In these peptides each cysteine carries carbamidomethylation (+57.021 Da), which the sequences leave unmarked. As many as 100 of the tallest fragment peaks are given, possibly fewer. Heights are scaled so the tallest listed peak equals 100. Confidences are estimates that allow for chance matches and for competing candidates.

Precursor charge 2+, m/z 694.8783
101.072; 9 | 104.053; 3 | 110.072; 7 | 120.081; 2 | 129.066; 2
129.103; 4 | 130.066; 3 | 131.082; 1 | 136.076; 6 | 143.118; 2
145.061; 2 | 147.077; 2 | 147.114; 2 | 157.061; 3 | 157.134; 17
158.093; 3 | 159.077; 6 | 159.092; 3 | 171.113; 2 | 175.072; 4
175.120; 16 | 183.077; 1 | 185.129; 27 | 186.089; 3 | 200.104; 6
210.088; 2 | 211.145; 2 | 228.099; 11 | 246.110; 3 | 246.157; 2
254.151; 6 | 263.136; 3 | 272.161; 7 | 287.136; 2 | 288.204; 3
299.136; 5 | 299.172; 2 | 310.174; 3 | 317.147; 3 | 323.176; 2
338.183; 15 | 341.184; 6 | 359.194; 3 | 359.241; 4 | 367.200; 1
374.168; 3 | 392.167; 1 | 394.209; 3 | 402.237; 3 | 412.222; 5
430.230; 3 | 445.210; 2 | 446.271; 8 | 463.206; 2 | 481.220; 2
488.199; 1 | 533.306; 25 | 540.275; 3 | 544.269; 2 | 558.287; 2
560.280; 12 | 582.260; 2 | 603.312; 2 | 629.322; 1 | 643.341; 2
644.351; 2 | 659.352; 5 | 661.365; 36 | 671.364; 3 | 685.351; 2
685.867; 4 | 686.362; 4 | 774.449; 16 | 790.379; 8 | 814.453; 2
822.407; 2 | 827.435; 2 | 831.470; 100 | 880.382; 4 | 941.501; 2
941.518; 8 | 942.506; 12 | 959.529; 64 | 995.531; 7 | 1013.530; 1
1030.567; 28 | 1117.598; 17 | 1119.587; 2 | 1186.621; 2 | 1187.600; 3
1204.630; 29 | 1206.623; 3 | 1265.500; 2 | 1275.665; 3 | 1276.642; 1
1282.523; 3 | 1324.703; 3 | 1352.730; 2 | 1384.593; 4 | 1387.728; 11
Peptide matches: {"LASSAQGLQSSAIR": "99%"}
Molecular formula: C57H101N19O21
Calculated monoisotopic mass: 1387.7419 Da
Mass error: +0.1 ppm
Bonds covered: 13 of 13
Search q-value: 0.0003
Measured neutral mass: 1387.742 Da
Stretches of unproven order: none
Fragment annotation: {"Imm-Q": 101.072, "int(AS-CO)": 131.082, "int(GL-CO)": 143.118, "int(SS-CO)": 147.077, "int(SS-H2O)": 157.061, "a2": 157.134, "y1-NH3": 158.093, "int(AS)": 159.077, "int(GL)": 171.113, "int(SS)": 175.072, "y1": 175.120, "b2": 185.129, "int(QG)": 186.089, "int(AQ)": 200.104, "int(ASS-H2O)": 228.099, "int(ASS)": 246.110, "b3-H2O": 254.151, "b3": 272.161, "int(SAQ)": 287.136, "y2": 288.204, "int(QGL)": 299.172, "int(ASSA)": 317.147, "b4-H2O": 341.184, "b4": 359.194, "y3": 359.241, "int(SSAQ)": 374.168, "a5": 402.237, "b5-H2O": 412.222, "b5": 430.230, "y4": 446.271, "y5": 533.306, "b6-H2O": 540.275, "b6": 558.287, "y6": 661.365, "precursor-NH3 2+": 686.362, "y7": 774.449, "y8": 831.470, "y9-H2O": 941.518, "y9-NH3": 942.506, "y9": 959.529, "y10": 1030.567, "y11": 1117.598, "y12-H2O": 1186.621, "y12-NH3": 1187.600, "y12": 1204.630, "y13": 1275.665}

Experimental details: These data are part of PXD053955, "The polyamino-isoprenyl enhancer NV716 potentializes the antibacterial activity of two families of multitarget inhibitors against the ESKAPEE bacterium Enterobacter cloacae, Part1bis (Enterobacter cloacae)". Sampled organism(s): Enterobacter cloacae. Experimental condition: strain: ATCC 23355; material: cell lysate; extract: streptavidin enrichment of click-labelled proteins. Proteins were cut into peptides with trypsin. Measured on Q Exactive Plus. Processing: isotope clusters collapsed and converted to charge 1; other peaks left as measured.